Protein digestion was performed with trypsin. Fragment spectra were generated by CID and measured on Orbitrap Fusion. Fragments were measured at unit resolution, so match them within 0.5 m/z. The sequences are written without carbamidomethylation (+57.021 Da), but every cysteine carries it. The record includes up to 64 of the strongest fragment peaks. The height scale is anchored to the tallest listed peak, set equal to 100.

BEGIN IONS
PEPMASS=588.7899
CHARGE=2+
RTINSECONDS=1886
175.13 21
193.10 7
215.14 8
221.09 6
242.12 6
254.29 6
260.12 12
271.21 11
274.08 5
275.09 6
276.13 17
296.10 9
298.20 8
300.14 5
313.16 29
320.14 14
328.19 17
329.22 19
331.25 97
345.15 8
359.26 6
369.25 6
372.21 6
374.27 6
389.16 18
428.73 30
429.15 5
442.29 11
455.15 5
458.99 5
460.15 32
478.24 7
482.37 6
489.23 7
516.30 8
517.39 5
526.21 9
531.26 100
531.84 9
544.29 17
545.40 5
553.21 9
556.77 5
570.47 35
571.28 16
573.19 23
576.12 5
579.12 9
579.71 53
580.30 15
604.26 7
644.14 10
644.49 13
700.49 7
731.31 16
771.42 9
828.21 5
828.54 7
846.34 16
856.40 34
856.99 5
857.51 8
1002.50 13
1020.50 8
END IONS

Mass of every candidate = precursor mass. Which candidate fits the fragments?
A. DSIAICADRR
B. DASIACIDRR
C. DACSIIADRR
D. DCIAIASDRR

Best fit: D

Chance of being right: 99%
What each peak is: y9++ (531.26) | y2+ (331.25) | precursor-H2O++ (579.71) | b4+ (460.15) | y2-H2O+ (313.16) | b5+ (573.19) | y1+ (175.13) | b3+ (389.16) | b2+ (276.13) | b7+ (731.31) | b8+ (846.34) | b9+ (1002.50) | b4-H2O+ or y8-H2O++ (442.29) | y7-NH3+ (771.42) | y4-NH3+ (516.30) | y5+ (604.26) | y6++ (359.26) | y3-NH3+ (429.15)